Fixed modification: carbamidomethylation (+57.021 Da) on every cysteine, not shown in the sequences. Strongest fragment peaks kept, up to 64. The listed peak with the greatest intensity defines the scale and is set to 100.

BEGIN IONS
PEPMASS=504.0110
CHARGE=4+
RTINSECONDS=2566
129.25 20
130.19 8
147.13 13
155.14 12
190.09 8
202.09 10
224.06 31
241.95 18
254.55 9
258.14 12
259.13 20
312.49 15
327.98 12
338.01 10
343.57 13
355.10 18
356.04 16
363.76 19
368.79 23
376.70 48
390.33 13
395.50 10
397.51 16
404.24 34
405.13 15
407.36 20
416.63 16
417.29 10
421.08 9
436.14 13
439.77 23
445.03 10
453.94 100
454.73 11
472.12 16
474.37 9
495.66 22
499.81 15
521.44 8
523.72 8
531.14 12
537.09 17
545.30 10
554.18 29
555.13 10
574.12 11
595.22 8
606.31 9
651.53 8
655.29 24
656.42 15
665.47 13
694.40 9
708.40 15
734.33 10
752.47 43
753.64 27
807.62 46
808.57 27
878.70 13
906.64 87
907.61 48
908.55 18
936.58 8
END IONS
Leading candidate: LHRSELAVPGSNPTFMEK
Confidence: 99%
Modified residues: none; Formula: C88H141N25O27S; Monoisotopic mass: 2012.0149 Da; Error: -0.0 ppm; Matched intensity: 53%; Protein match: CoA ester lyase (mclA, P71503); Protein positions: 13-30; Protein's organism: Methylorubrum extorquens; Neutral mass: 2012.015 Da
Fragment matches: 453.94 = b8^2+ or b13^3+; 906.64 = b8; 907.61 = b8 M+1; 376.70 = y6^2+; 807.62 = b7; 752.47 = y6; 404.24 = b7^2+; 554.18 = y4 or y10^2+; 753.64 = y6 M+1; 808.57 = b7 M+1; 655.29 = y5; 368.79 = b6^2+; 129.25 = y1-H2O; 407.36 = y3 or b3; 312.49 = b5^2+; 499.81 = precursor-H2O^4+; 147.13 = y1; 390.33 = b3-NH3 or y3-NH3; 531.14 = b10^2+; 936.58 = y8-NH3

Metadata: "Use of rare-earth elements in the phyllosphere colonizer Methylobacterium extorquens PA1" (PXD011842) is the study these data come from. The biological source of the sample is Methylorubrum extorquens PA1. Sample details: strain: PA1; material: bacterial cells. Enzyme: trypsin. How were the spectra acquired? On Orbitrap Fusion, using HCD. Fragments were measured at unit resolution, so match them within 0.5 m/z.